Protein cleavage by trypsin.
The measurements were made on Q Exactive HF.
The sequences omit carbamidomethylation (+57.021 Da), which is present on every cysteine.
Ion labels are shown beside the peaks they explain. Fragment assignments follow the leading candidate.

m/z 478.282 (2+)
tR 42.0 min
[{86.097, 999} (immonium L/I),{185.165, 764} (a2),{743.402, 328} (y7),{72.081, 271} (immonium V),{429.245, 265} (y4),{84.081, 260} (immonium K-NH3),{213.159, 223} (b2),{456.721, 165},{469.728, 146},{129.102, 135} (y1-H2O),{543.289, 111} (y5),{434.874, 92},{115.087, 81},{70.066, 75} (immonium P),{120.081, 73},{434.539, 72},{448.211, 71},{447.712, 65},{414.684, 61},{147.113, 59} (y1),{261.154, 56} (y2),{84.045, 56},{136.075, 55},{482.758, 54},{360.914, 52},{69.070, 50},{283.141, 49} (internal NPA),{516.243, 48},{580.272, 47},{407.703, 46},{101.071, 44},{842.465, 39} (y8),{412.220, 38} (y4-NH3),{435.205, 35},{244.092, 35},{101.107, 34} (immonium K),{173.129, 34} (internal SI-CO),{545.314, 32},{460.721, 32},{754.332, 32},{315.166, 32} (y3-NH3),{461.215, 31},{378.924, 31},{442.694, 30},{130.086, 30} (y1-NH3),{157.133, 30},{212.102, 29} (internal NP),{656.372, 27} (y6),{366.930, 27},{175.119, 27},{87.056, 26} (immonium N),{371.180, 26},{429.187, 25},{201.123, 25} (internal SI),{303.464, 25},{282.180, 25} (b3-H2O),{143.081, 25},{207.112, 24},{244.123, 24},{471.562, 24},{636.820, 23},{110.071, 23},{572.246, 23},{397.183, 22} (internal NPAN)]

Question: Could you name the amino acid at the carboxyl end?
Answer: Lysine, K.

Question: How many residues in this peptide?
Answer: Peptide length = 9 residues.

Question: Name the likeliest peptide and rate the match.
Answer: IVSINPANK
Match confidence: near certain, 99%

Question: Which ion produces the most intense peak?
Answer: The signal at m/z 86.097 corresponds to immonium L/I, namely the immonium ion of leucine or isoleucine.